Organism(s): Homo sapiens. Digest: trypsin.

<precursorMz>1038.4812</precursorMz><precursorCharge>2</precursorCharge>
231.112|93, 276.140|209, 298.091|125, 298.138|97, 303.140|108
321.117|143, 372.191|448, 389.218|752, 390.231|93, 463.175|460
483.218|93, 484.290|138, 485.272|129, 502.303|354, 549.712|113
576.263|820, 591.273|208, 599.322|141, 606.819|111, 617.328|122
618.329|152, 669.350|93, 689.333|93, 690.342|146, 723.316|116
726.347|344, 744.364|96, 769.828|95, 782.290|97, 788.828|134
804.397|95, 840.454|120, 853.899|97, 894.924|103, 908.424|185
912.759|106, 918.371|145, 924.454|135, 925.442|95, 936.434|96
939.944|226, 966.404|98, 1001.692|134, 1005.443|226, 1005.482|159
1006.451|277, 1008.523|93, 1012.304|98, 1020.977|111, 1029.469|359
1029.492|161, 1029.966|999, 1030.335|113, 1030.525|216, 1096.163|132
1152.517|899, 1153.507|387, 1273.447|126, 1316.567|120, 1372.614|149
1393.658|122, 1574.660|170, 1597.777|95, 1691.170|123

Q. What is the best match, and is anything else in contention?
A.
1) QFLLDSGYFSDNILC[Carbamidomethyl]HF	near certain

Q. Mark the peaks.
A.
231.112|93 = unknown, 276.140|209 = unknown, 298.091|125 = unknown, 298.138|97 = unknown, 303.140|108 = y2
321.117|143 = unknown, 372.191|448 = b3-NH3, 389.218|752 = b3, 390.231|93 = unknown, 463.175|460 = y3
483.218|93 = unknown, 484.290|138 = b4-H2O, 485.272|129 = b4-NH3, 502.303|354 = b4, 549.712|113 = unknown
576.263|820 = y4, 591.273|208 = unknown, 599.322|141 = b5-H2O, 606.819|111 = unknown, 617.328|122 = b5
618.329|152 = unknown, 669.350|93 = unknown, 689.333|93 = y5, 690.342|146 = unknown, 723.316|116 = unknown
726.347|344 = unknown, 744.364|96 = b7-NH3, 769.828|95 = unknown, 782.290|97 = unknown, 788.828|134 = unknown
804.397|95 = unknown, 840.454|120 = unknown, 853.899|97 = unknown, 894.924|103 = unknown, 908.424|185 = unknown
912.759|106 = unknown, 918.371|145 = unknown, 924.454|135 = b8, 925.442|95 = unknown, 936.434|96 = unknown
939.944|226 = unknown, 966.404|98 = unknown, 1001.692|134 = unknown, 1005.443|226 = y8, 1005.482|159 = unknown
1006.451|277 = y8 isotope, 1008.523|93 = unknown, 1012.304|98 = unknown, 1020.977|111 = unknown, 1029.469|359 = precursor-H2O 2+
1029.492|161 = unknown, 1029.966|999 = precursor-NH3 2+, 1030.335|113 = unknown, 1030.525|216 = unknown, 1096.163|132 = unknown
1152.517|899 = y9, 1153.507|387 = unknown, 1273.447|126 = unknown, 1316.567|120 = unknown, 1372.614|149 = y11
1393.658|122 = unknown, 1574.660|170 = y13, 1597.777|95 = unknown, 1691.170|123 = unknown

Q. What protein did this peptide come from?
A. Mitochondrial 2-oxoglutarate/malate carrier protein (SLC25A11, Q02978), residues 207 to 223.

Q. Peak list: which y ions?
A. y2, y3, y4, y5, y8, y9, y11 and y13.

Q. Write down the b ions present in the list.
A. b3, b4, b5 and b8.